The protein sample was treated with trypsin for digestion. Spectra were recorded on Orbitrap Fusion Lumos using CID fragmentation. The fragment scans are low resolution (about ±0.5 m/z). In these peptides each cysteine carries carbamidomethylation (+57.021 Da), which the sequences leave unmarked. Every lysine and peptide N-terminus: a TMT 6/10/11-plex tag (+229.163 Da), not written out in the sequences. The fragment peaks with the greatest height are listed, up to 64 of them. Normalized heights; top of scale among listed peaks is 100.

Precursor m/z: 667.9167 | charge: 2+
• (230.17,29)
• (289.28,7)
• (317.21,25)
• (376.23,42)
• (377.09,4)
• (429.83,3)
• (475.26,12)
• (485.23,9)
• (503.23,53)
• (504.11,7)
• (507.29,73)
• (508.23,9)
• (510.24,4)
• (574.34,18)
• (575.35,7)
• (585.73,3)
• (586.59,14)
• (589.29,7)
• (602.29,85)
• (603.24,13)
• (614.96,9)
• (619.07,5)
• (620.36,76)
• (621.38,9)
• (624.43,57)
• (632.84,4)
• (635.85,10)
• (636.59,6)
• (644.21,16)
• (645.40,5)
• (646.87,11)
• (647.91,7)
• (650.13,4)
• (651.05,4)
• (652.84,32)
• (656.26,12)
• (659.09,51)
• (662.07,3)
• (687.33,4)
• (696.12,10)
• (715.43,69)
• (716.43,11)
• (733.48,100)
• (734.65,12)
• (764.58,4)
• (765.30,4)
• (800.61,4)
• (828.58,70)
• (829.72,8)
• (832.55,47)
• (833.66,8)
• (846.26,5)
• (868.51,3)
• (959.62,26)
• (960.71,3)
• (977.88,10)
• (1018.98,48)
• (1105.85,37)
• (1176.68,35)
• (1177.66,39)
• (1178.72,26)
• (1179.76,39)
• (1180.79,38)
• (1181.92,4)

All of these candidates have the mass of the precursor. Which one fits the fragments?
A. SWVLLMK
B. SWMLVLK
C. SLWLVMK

A; SWVLLMK.

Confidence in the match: 99%
Ions assigned: a(1) 289.28, b(1) 317.21, y(1) 376.23, y(1) iso1 377.09, a(2) 475.26, b(2)-H2O 485.23, b(2) 503.23, b(2) iso1 504.11, y(2) 507.29, y(2) iso1 508.23, a(3) 574.34, b(3) 602.29, b(3) iso1 603.24, y(3) 620.36, y(3) iso1 621.38, p-H2O++ 659.09, b(4) 715.43, y(4) 733.48, y(4) iso1 734.65, a(5) 800.61, b(5) 828.58, b(5) iso1 829.72, y(5) 832.55, y(5) iso1 833.66, b(6) 959.62, b(6) iso1 960.71